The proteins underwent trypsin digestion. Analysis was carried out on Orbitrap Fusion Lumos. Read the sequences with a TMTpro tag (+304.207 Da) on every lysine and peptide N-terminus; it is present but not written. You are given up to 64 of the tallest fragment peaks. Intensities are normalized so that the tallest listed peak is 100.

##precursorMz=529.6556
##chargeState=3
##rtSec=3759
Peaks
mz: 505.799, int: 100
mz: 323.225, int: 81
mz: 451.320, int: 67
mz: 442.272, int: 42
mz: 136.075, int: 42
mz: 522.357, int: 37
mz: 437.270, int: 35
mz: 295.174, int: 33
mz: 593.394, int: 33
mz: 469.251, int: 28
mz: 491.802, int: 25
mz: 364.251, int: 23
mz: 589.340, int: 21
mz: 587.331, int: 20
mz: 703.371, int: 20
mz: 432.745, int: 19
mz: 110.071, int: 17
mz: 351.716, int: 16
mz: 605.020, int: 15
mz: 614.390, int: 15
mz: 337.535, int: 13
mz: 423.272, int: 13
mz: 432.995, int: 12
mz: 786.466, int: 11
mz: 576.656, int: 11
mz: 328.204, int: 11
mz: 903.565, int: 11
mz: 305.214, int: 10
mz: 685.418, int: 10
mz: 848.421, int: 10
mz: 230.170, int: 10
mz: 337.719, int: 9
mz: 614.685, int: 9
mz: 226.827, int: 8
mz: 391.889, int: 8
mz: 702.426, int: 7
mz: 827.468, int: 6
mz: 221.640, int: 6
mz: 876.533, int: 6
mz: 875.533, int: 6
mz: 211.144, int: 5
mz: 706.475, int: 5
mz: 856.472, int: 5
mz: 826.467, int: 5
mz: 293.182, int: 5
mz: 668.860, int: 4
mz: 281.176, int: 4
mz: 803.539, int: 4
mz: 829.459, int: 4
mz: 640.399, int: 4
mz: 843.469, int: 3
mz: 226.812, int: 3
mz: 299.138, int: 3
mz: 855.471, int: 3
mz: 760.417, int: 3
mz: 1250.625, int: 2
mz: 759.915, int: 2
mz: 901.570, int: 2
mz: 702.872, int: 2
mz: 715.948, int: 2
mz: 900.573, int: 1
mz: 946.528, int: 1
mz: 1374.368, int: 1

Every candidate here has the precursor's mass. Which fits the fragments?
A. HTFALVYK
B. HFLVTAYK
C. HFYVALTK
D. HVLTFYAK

B.

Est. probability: 0.99
Marked peaks:
- 451.320: y1+
- 442.272: b1+
- 136.075: Imm-Y
- 295.174: b2++
- 589.340: b2+
- 110.071: Imm-H
- 351.716: b3++
- 786.466: y4+
- 305.214: intact tag
- 685.418: y3+
- 702.426: b3+
- 221.640: b1++